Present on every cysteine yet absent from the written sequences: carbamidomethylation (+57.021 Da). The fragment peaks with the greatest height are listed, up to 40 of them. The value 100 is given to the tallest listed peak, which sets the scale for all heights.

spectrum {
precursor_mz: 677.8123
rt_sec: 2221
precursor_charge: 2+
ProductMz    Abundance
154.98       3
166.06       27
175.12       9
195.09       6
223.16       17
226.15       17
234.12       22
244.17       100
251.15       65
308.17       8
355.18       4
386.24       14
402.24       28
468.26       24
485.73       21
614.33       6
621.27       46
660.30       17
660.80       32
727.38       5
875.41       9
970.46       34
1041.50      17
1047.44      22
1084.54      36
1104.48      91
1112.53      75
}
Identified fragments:
  175.12 y1
  402.24 y3
  614.33 y5
  875.41 y7
  1047.44 y9
  1104.48 y10
  621.27 y11^2
  251.15 b2
  308.17 b3
  223.16 a2
Hits:
* LHGGDCTPDQVR, confident
Mods: only the fixed ones
Molecular formula: C54H87N19O20S
Theoretical neutral mass: 1353.6095 Da
Precursor error: +0.4 ppm
Intensity explained: 40%
Backbone bonds with an ion: 7 of 11
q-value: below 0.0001
Protein's organism: Ruegeria pomeroyi
Measured neutral mass: 1353.610 Da
Order not fixed by the main ion series: G4-D5, C6-T7, P8-D9, Q10-V11
Looks chimeric with: RVPDTSAQDAAPK, 2+, precursor 678.35. Ions: y2 244.17, y4 386.24, b4 468.26, b7 727.38, b9 970.46, b10 1041.50, b11 1112.53

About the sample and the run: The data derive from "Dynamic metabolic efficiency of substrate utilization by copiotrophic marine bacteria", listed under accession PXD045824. Species in the dataset: Alteromonas macleodii and Ruegeria pomeroyi DSS-3. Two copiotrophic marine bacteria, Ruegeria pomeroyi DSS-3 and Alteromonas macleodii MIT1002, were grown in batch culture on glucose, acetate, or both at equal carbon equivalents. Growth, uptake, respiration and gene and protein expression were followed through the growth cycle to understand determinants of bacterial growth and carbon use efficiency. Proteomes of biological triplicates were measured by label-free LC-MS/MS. The sample: strain: DSS-3; material: cells; medium: acetate. For digestion, trypsin was used. The instrument used was Orbitrap Fusion.